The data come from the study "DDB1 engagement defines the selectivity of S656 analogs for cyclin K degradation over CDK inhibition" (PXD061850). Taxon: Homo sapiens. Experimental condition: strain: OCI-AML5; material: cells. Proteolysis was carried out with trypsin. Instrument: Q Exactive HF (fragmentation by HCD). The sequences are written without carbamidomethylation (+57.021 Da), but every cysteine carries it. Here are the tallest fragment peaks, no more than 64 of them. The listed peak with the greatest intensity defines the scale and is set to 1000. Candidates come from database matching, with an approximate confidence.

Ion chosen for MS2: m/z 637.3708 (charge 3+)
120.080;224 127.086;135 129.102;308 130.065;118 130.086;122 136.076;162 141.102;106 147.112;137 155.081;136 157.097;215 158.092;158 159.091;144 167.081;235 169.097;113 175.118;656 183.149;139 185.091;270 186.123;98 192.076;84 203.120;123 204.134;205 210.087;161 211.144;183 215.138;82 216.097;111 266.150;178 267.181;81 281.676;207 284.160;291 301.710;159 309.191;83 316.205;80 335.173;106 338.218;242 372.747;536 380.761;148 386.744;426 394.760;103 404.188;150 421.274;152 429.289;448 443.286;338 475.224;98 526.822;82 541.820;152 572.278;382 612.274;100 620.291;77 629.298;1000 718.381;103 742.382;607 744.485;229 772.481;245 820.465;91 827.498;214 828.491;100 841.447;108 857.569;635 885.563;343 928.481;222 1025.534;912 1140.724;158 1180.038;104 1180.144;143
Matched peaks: 175.118 y1; 404.188 y4; 475.224 y5; 572.278 y6; 629.298 y7; 742.382 y8; 841.447 y9; 928.481 y10; 1025.534 y11; 281.676 b5 2+; 772.481 b7; 386.744 b7 2+; 885.563 b8; 443.286 b8 2+; 158.092 y1-NH3; 612.274 y7-NH3; 744.485 a7; 857.569 a8; 127.086 internal GP-CO; 141.102 internal PA-CO; 155.081 internal GP; 157.097 internal PS-CO; 167.081 internal PS-H2O; 169.097 internal PA; 183.149 internal PL-CO; 185.091 internal PS; 186.123 internal GK; 211.144 internal PL; 266.150 internal PSV-H2O; 284.160 internal PSV
Match: [Delta:H(2)C(2)]-RGKPPPLLPSVLGPAGGDR - medium, 75%; alternatively something else - very low, 25%
Observed mass: 1909.091 Da